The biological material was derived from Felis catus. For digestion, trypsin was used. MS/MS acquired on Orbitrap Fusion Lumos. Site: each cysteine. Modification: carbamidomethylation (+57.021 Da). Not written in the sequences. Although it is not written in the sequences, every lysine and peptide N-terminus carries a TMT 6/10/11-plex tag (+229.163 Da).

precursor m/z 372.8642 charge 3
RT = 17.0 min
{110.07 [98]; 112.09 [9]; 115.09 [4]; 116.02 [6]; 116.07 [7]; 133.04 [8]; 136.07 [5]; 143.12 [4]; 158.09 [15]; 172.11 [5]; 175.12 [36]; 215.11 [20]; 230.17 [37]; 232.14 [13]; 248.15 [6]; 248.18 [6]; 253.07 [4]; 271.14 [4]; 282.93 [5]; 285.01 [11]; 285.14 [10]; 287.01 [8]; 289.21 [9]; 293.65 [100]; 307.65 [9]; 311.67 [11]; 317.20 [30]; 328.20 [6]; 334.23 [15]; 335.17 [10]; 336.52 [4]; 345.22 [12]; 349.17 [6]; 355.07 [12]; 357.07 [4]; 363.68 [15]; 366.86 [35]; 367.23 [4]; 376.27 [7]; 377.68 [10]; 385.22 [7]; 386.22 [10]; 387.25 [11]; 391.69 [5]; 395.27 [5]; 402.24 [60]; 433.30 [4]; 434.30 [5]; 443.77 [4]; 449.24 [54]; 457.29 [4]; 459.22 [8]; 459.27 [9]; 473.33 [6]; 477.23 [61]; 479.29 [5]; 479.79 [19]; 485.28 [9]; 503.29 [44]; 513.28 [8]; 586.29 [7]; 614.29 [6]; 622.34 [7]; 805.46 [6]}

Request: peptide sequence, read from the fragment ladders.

The precursor ion at m/z 372.8642 carries charge 3+, so its neutral mass is 1115.571 Da.

y ladder as read from the C-terminus, with water plus a proton (19.018) as the base:
y1 175.12: +156.10 = R
y2 232.14: +57.02 = G
y3 345.22: +113.08 = L/I
y4 402.24: +57.02 = G
y5 503.29: +101.05 = T
From: last y ion; to: whole peptide (MH+); difference: 613.29 = an unassigned stretch

b ions read from the N-terminal end; the starting point is a proton (1.007):
b1 317.20: +316.19 = S with the terminal +229.16
b2 477.23: +160.03 = C(+57.02)
b3 614.29: +137.06 = H

Answer: the peptide is SCHTGLGR, with calculated mass 1115.571 Da. Caveat: nothing in these steps tells L from I.

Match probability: 0.99
Identified fragments: immonium H (110.07), immonium R-NH3 (112.09), immonium C(cam) (133.04), y1-NH3 (158.09), y1 (175.12), y2-NH3 (215.11), whole tag (230.17), y2 (232.14), a1 (289.21), b3++ (307.65), y6-H2O++ (311.67), b1 (317.20), y3-NH3 (328.20), y3 (345.22), b4-H2O++ (349.17), p-H2O+++ (366.86), b5-H2O++ (377.68), y4-NH3 (385.22), y7-H2O++ (391.69), y4 (402.24), a2 (449.24), b2-H2O (459.22), b2 (477.23), y5-H2O (485.28), y5 (503.29), a3 (586.29), b3 (614.29), y6-H2O (622.34)